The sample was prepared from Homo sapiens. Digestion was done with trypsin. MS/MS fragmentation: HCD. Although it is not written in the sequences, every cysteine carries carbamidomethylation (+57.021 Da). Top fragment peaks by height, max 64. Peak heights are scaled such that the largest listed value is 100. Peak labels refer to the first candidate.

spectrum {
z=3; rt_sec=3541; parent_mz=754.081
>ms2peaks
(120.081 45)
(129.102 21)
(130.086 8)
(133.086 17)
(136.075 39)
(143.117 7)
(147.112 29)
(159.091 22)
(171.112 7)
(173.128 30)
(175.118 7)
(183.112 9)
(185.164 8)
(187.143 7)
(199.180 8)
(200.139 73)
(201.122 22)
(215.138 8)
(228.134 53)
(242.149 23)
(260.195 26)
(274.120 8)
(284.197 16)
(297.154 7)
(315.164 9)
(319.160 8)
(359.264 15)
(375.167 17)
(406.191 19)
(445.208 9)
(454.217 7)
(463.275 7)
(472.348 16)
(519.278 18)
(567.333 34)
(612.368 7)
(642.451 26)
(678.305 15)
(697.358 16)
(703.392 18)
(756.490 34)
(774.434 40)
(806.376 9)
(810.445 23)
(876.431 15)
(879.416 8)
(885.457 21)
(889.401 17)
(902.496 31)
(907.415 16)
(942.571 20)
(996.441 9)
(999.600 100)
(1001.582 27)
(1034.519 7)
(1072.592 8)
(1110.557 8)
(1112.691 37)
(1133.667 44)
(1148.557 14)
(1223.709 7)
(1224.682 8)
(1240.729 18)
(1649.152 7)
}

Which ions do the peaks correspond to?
{"y1": 147.112, "y2": 260.195, "y3": 359.264, "y4": 472.348, "y6": 642.451, "y7": 756.490, "y8": 942.571, "y9": 999.600, "y10": 1112.691, "y11": 1240.729, "b2": 228.134, "b3": 315.164, "b6": 678.305, "b7": 806.376, "b8": 907.415, "b10": 1148.557, "y1-H2O": 129.102, "y1-NH3": 130.086, "y8-NH3++": 463.275, "y11-NH3": 1223.709, "y11-NH3++": 612.368, "b3-H2O": 297.154, "b8-H2O": 889.401, "a2": 200.139, "a8": 879.416, "internal LG-CO": 143.117, "internal LG": 171.112, "internal LS-CO": 173.128, "internal LS-H2O": 183.112, "internal TL-CO": 187.143, "internal LS": 201.122, "internal TL": 215.138, "internal LQ": 242.149, "internal GLL": 284.197, "Imm-Y": 136.075, "Imm-W": 159.091}

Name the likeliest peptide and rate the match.
NLSEYAQTLQLGWNGLLVLK, probability 0.99

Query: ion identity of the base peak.
The ion y9 gives the peak at m/z 999.600; it corresponds to the last 9 residues (GWNGLLVLK), charge 1+.

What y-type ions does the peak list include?
y1, y2, y3, y4, y6, y7, y8, y9, y10 and y11.